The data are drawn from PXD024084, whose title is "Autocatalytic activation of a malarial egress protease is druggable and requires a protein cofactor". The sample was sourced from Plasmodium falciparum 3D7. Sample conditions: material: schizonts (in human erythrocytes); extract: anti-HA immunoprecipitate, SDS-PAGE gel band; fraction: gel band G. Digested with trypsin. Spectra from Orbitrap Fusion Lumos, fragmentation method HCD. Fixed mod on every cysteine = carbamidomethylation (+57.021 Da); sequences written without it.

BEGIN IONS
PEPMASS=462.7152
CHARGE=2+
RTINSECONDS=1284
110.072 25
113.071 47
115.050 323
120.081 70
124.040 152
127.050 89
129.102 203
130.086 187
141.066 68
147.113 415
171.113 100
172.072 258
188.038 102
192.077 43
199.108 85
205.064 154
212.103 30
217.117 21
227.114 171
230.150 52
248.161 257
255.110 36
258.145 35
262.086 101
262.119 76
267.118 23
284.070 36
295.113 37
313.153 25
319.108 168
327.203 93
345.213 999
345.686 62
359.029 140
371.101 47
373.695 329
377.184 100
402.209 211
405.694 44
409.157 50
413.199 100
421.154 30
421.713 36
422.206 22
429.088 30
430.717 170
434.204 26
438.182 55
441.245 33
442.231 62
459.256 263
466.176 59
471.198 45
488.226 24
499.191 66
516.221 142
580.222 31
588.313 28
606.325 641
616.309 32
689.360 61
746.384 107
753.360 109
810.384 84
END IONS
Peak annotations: 115.050 (b2), 120.081 (imm F), 129.102 (y1-H2O), 130.086 (y1-NH3), 147.113 (y1), 171.113 (int. PT-CO), 172.072 (b3), 199.108 (int. PT), 205.064 (int. GM(ox)), 212.103 (int. NP), 230.150 (y2-H2O), 248.161 (y2), 255.110 (b4-CH4SO), 262.086 (int. GGM(ox)), 262.119 (int. FN), 267.118 (int. M(ox)F-CO), 295.113 (int. M(ox)F), 313.153 (int. NPT), 319.108 (b4), 327.203 (y3-H2O), 345.213 (y3), 373.695 (y7-CH4SO^2), 377.184 (y6^2), 402.209 (y8-CH4SO^2), 405.694 (y7^2), 409.157 (int. M(ox)FN), 430.717 (prec-CH4SO^2), 434.204 (y8^2), 438.182 (a5), 441.245 (y4-H2O), 442.231 (y4-NH3), 459.256 (y4), 466.176 (b5), 516.221 (b6-CH4SO), 580.222 (b6), 588.313 (y5-H2O), 606.325 (y5), 689.360 (y6-CH4SO), 746.384 (y7-CH4SO), 753.360 (y6), 810.384 (y7)
Sequences that fit: {"GGGM(ox)FNPTK": "near certain"}
Chemical formula: C39H61N11O13S | Calculated monoisotopic mass: 923.4171 Da | Precursor mass error: -1.4 ppm | Matched intensity: 82% | Cleavages seen: 8 of 8 | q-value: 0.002 | From protein: Large ribosomal subunit protein uL4 (PF3D7_0507100, Q8I431)